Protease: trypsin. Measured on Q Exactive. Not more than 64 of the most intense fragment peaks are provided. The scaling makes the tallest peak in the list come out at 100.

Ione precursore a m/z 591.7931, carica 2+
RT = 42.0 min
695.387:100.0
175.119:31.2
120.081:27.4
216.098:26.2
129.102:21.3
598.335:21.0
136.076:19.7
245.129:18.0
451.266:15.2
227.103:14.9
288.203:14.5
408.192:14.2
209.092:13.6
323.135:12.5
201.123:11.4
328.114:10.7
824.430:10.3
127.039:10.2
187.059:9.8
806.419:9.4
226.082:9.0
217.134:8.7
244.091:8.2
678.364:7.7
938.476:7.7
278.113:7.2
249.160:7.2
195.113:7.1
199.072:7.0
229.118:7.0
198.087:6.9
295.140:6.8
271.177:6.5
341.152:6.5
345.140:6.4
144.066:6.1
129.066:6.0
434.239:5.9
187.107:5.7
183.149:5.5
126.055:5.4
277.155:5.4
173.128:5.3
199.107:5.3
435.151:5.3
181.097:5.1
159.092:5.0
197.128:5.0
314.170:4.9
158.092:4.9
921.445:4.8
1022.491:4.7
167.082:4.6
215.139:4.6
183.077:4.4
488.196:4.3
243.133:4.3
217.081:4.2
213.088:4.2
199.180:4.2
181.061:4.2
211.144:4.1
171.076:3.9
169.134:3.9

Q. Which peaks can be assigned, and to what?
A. y_1 = 175.119 | y_2 = 288.203 | y_3 = 451.266 | y_4 = 598.335 | y_5 = 695.387 | y_6 = 824.430 | y_7 = 938.476 | b_1 = 144.066 | b_4 = 488.196 | y_1-17 = 158.092 | y_2-17 = 271.177 | y_3-17 = 434.239 | y_5-17 = 678.364 | y_6-18 = 806.419 | y_7-17 = 921.445 | y_8-17 = 1022.491 | b_2-18 = 227.103 | TN-18 internal = 198.087 | TN internal = 216.098 | PF-28 internal = 217.134 | NE-18 internal = 226.082 | NE internal = 244.091 | PF internal = 245.129 | YL-28 internal = 249.160 | YL internal = 277.155 | TNE internal = 345.140 | PFY internal = 408.192 | imm(F) = 120.081 | imm(Y) = 136.076

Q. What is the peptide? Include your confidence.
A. [Acetyl]-TTNEPFYLR - very strong

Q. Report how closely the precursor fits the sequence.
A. theoretical_mz=591.7931; error=0.0 ppm.